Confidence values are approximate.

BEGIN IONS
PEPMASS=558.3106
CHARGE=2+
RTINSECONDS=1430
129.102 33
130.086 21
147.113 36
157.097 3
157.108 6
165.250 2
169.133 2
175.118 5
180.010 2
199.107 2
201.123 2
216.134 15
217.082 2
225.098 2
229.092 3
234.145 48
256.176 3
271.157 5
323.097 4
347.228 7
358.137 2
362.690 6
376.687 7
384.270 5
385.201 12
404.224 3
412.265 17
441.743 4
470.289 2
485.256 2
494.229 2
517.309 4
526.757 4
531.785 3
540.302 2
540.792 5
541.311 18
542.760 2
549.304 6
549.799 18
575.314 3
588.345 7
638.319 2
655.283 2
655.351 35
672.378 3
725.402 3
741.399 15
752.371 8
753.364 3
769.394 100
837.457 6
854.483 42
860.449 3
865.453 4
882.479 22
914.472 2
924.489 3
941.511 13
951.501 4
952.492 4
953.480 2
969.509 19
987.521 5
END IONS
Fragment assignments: 147.113 [y1] | 234.145 [y2] | 347.228 [y3] | 575.314 [y5] | 860.449 [y8] | 256.176 [b2] | 412.265 [b4] | 541.311 [b5] | 271.157 [b5^2] | 655.351 [b6] | 769.394 [b7] | 385.201 [b7^2] | 882.479 [b8] | 441.743 [b8^2] | 969.509 [b9] | 485.256 [b9^2] | 129.102 [y1-18] | 130.086 [y1-17] | 216.134 [y2-18] | 941.511 [y9-18] | 638.319 [b6-17] | 752.371 [b7-17] | 376.687 [b7-17^2] | 865.453 [b8-17] | 951.501 [b9-18] | 384.270 [a4] | 741.399 [a7] | 854.483 [a8] | 549.304 [precursor-18^2] | 549.799 [precursor-17^2] | 157.097 [VG internal] | 201.123 [LS internal] | 229.092 [NN internal] | 358.137 [ENN internal]
Ranking:
- RVGVENNLSK: 0.99
Monoisotopic mass: 1114.6095 Da
Intensity explained: 84%
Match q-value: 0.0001
Species: Marchantia polymorpha
Observed mass: 1114.607 Da

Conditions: Species: Marchantia polymorpha. Proteins were subjected to digestion with trypsin. Tandem mass spectra were obtained on Orbitrap Exploris 480 by means of HCD fragmentation.